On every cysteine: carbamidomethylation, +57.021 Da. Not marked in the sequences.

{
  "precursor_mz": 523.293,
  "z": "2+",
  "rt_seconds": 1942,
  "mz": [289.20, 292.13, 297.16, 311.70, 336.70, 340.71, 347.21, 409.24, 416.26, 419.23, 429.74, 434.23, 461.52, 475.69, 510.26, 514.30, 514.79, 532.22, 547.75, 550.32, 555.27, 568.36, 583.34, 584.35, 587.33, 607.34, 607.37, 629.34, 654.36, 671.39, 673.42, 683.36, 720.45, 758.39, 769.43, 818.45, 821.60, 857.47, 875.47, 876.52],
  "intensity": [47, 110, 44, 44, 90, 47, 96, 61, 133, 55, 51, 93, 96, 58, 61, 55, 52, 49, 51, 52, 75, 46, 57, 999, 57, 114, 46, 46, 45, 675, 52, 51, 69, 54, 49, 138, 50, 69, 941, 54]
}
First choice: GIGFSPAQIR (99%)
Elemental formula: C47H76N14O13 | Theoretical neutral mass: 1044.5716 Da | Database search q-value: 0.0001 | From protein: Imidazolonepropionase (hutI, B8H2S2) | Species: Caulobacter vibrioides | Neutral mass: 1044.571 Da | Termini: one end was not made by the enzyme | Order not fixed by the main ion series: G1-I2, P6-A7, I9-R10
Peak identities: 292.13 internal GFS | 297.16 internal PAQ | 416.26 y3 | 514.79 parent-NH3 2+ | 584.35 y5 | 654.36 y6-NH3 | 671.39 y6 | 758.39 b8 | 818.45 y7 | 857.47 y8-H2O | 875.47 y8

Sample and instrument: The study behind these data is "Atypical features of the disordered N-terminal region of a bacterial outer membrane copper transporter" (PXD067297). Sample species: Caulobacter vibrioides NA1000. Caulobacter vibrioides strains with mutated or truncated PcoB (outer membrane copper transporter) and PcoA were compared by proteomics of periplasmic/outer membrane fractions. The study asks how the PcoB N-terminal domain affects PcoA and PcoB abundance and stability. Conditions of this sample: strain: NA1000; medium: PYE. Proteins were digested with trypsin. Instrument | timsTOF Pro.